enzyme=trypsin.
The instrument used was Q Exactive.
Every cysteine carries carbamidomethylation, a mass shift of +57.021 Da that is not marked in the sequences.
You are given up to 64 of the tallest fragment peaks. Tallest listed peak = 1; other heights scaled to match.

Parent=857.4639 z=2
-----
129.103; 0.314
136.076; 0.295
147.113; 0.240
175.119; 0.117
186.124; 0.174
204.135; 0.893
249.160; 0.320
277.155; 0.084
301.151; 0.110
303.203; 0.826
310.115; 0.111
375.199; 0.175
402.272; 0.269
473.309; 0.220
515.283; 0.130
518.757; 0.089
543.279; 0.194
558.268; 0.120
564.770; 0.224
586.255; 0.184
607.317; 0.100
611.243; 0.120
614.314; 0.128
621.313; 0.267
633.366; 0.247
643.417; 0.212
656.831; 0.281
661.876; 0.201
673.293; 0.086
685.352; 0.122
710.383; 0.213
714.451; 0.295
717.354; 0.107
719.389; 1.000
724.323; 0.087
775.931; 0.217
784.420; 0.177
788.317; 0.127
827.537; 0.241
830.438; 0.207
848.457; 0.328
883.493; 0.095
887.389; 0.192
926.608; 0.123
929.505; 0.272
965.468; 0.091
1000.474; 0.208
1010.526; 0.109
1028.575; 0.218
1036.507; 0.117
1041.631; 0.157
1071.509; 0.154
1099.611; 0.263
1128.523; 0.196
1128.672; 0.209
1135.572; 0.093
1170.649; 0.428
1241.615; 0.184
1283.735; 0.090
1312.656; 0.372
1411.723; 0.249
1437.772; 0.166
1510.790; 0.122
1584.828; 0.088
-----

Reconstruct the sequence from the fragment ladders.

The precursor m/z of 857.4639 at charge 2+ translates to a neutral mass of 1712.913 Da.

Here is the y series, read from the C-terminus and starting from water plus a proton (19.018):
y1 147.113: +128.095 = K
y2 204.135: +57.022 = G
y3 303.203: +99.068 = V
y4 402.272: +99.069 = V
y5 473.309: +71.037 = A
y7 643.417: +170.108 = maybe A + V, or G + L/I; order not shown
y8 714.451: +71.034 = A
y9 827.537: +113.086 = L/I
y10 926.608: +99.071 = V
y11 1041.631: +115.023 = D
y12 1128.672: +87.041 = S
y ion 1437.772: +309.100 = a gap (residues unknown)
Last y ion to MH+: 276.15 = maybe L/I + Y; order not shown

Series: b; read from: N-terminus; start: a proton (1.007):
b2 277.155: +276.148 = maybe L/I + Y; order not shown
b ion 673.293: +396.138 = a gap (residues unknown)
b ion 788.317: +115.024 = D
b ion 887.389: +99.072 = V
b ion 1000.474: +113.085 = L/I
b ion 1071.509: +71.035 = A
b ion 1128.523: +57.014 = G
b ion 1241.615: +113.092 = L/I
b ion 1312.656: +71.041 = A
b ion 1411.723: +99.067 = V
b ion 1510.790: +99.067 = V
From the last b ion to the whole peptide (MH+, less water): 185.12 = maybe G + K; order not shown

Combined: (276.148 Da)(309.100 Da)SDVLAGLAVVGK. These steps give only the mass of each gap. Mass does not tell L from I, so L stands for either.

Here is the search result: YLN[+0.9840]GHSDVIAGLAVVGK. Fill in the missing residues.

276.148 Da is YL, whose residues add up to 276.147.
309.100 Da is N[+0.9840]GH, whose residues add up to 309.107.
Calculated mass 1712.910 Da; observed 1712.913 Da.

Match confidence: confident
Ions assigned: y1-H2O (129.103), immonium Y (136.076), y1 (147.113), y2-H2O (186.124), y2 (204.135), a2 (249.160), b2 (277.155), y3 (303.203), internal N[+0.9840]GH (310.115), y4 (402.272), y5 (473.309), b11^2 (564.770), b12^2 (621.313), y13^2 (633.366), y7 (643.417), b13^2 (656.831), y14^2 (661.876), b6 (673.293), y15-H2O^2 (710.383), y8 (714.451), y15^2 (719.389), y16^2 (775.931), b7 (788.317), y9 (827.537), precursor-H2O^2 (848.457), b8 (887.389), y10 (926.608), b9 (1000.474), y11 (1041.631), b10 (1071.509), b11 (1128.523), y12 (1128.672), b12 (1241.615), b13 (1312.656), b14 (1411.723), y15 (1437.772), b15 (1510.790)